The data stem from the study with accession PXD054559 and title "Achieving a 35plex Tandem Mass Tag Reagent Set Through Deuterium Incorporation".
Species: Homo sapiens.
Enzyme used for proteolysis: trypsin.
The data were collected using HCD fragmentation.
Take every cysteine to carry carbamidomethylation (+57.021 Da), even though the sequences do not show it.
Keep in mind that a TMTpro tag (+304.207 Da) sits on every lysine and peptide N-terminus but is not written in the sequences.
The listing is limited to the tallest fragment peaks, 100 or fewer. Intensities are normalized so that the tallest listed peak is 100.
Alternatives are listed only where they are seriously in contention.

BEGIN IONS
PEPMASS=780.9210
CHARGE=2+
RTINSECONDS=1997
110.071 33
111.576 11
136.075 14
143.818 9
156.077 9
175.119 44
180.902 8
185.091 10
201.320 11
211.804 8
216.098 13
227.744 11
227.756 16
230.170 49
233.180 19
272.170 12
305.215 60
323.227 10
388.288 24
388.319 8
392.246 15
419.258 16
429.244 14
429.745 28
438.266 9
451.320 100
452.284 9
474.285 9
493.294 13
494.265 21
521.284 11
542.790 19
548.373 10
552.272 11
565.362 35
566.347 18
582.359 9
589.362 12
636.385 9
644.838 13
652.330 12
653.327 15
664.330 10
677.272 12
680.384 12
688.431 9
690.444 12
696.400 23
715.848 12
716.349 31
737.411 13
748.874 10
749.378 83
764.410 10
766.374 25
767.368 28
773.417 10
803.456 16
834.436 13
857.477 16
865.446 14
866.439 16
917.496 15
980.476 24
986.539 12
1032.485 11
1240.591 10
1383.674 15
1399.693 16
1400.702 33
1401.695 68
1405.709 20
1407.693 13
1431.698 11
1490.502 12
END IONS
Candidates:
  SEMNVNMK (confident)
PTMs: only the fixed ones | Intensity explained: 20% | Backbone bonds with an ion: 7 of 7 | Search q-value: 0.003 | Measured neutral mass: 1559.827 Da
Fragment assignments:
| m/z | ion |
|---|---|
| 451.32 | y1 |
| 582.36 | y2 |
| 696.40 | y3 |
| 392.25 | b1 |
| 521.28 | b2 |
| 652.33 | b3 |
| 766.37 | b4 |
| 865.45 | b5 |
| 493.29 | a2 |
| 305.22 | whole tag |